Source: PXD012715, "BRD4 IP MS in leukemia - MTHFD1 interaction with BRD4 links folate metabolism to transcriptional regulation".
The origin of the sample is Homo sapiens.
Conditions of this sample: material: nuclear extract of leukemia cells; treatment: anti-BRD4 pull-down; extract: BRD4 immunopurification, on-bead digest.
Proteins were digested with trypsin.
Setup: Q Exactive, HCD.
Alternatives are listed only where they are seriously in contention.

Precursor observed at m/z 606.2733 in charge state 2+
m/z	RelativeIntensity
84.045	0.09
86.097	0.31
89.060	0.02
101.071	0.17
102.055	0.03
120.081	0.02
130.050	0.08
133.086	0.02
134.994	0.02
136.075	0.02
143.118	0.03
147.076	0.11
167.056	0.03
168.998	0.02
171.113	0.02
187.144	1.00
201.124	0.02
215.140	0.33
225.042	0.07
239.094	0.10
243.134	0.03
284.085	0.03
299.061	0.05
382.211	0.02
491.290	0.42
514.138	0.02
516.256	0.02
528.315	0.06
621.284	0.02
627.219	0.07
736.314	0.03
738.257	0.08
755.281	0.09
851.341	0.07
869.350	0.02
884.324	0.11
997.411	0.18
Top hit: TLLEQLDDDQ with a sodium ion in place of a proton (+21.982 Da); the site is not settled (0.90)
Measured neutral mass: 1210.532 Da
Interpreted peaks: 147.076 (y1 +Q), 284.085 (y2 +D(na)), 514.138 (y4 +DD), 627.219 (y5 +L), 755.281 (y6 +Q), 884.324 (y7 +E), 997.411 (y8 +L), 215.140 (b2 +TL), 130.050 (y1-NH3), 738.257 (y6-NH3), 187.144 (a2), 243.134 (LE internal), 84.045 (E-H2O immonium), 86.097 (L/I immonium), 101.071 (Q immonium), 102.055 (E immonium)